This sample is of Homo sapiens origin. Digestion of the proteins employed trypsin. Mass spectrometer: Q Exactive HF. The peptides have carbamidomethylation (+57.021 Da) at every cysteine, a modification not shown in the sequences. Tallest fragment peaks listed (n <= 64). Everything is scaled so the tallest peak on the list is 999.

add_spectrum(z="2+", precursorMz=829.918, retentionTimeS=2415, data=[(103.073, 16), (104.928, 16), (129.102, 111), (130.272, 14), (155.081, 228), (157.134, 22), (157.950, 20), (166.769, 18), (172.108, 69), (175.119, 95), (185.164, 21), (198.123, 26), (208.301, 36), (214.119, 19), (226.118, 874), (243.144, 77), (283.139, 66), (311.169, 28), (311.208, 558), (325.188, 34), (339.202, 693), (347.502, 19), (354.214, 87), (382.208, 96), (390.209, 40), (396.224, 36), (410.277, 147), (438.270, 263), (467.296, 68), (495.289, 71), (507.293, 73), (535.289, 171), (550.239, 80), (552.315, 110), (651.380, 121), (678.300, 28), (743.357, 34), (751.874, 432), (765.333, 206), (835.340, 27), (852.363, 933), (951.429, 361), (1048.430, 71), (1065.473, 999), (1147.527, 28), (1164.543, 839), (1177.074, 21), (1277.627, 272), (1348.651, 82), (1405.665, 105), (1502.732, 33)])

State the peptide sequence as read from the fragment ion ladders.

Precursor neutral mass is 1657.821 Da (m/z 829.918, charge state 2+).

The y series is read from the C-terminus and starts from water plus a proton (19.018):
y1 175.119: +156.101 = R
y3 390.209: +215.090 = perhaps N + T, or Q + S (order unknown)
y4 550.239: +160.030 = C(+57.02)
y5 678.300: +128.061 = Q
y6 765.333: +87.033 = S
y7 852.363: +87.030 = S
y8 951.429: +99.066 = V
y9 1065.473: +114.044 = N
y10 1164.543: +99.070 = V
y11 1277.627: +113.084 = L/I
y12 1348.651: +71.024 = A
y14 1502.732: +154.081 = perhaps G + P (order unknown)
From the final y ion to the whole peptide (MH+): 156.10 = perhaps R, or G + V (order unknown)

In the b series, reading runs from the N-terminus and begins at a proton (1.007):
b 311.169: +310.162 = a stretch of undetermined residues
b 382.208: +71.039 = A
b 495.289: +113.081 = L/I

These steps get as far as [156.10][154.081]ALVNVSSQC[215.090]R, leaving the gaps open. Mass does not tell L from I, so L stands for either.

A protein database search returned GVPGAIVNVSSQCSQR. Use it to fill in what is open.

GV weighs 156.090, for the gap of 156.10.
PG weighs 154.074, for the gap of 154.081.
SQ weighs 215.091, for the gap of 215.090.
Peptide mass: 1657.821 Da (calculated).

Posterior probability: 99%
Assigned peaks:
1065.47,y9+
852.36,y7+
226.12,int PGA
1164.54,y10+
339.20,int PGAI
751.87,y14++
951.43,y8+
1277.63,y11+
438.27,int PGAIV
155.08,int PG
765.33,y6+
129.10,a2+
552.32,int PGAIVN
382.21,b5+
175.12,y1+
354.21,a5+
1348.65,y12+
550.24,y4+
495.29,b6+
467.30,a6+
390.21,y3+
325.19,int VPGA
743.36,y14-NH3++
1502.73,y14+
311.17,b4+
678.30,y5+
1147.53,y10-NH3+
835.34,y7-NH3+
214.12,int VN